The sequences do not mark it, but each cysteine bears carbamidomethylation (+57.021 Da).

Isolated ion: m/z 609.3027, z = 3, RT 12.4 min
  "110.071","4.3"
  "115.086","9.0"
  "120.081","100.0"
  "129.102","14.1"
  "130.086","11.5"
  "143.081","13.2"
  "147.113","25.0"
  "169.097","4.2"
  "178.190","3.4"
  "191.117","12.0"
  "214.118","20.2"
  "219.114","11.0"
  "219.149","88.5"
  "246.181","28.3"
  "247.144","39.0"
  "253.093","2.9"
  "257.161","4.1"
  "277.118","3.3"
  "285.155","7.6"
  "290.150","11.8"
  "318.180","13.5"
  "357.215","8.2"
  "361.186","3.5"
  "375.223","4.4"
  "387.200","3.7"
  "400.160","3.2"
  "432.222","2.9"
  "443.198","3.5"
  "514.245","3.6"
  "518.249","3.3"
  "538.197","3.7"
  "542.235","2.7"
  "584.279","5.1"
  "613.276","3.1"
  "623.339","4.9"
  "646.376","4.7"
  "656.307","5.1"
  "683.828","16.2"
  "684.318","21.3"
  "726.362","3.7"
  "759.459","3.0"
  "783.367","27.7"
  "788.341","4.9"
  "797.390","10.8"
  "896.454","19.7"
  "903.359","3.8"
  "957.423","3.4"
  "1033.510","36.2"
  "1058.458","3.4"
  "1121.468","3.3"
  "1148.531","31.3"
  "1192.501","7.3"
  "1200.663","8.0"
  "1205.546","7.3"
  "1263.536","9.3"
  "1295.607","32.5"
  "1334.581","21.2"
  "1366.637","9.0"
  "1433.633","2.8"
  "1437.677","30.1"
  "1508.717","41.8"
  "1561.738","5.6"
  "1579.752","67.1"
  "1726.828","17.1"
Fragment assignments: 147.113 = y1 | 246.181 = y2 | 375.223 = y3 | 623.339 = y5 | 783.367 = y6 | 896.454 = y7 | 1033.510 = y8 | 1148.531 = y9 | 1295.607 = y10 | 1366.637 = y11 | 683.828 = y11^2 | 1437.677 = y12 | 1508.717 = y13 | 1579.752 = y14 | 1726.828 = y15 | 247.144 = b2 | 318.180 = b3 | 129.102 = y1-18 | 130.086 = y1-17 | 357.215 = y3-18 | 1561.738 = y14-18 | 219.149 = a2 | 115.086 = int. AA-28 | 143.081 = int. AA | 191.117 = int. FA-28 | 214.118 = int. AAA | 219.114 = int. FA | 253.093 = int. DH | 277.118 = int. FE | 285.155 = int. AAAA | 290.150 = int. FAA | 361.186 = int. FAAA | 400.160 = int. FDH | 538.197 = int. CTFE | 110.071 = imm(H) | 120.081 = imm(F)
Top hit: VFAAAAFDHICTFEVK
Estimated probability: 99%
Close rivals: -
Calculated monoisotopic mass: 1824.8869 Da
Error: -0.3 ppm
Intensity explained: 83%
Cleavages seen: 14 of 15
Measured neutral mass: 1824.886 Da

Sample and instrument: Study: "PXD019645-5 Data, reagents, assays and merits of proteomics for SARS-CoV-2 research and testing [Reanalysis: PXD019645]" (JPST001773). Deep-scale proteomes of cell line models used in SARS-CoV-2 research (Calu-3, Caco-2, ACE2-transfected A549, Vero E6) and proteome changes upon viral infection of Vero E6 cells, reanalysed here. For digestion, trypsin was used. Spectra from Orbitrap Fusion Lumos.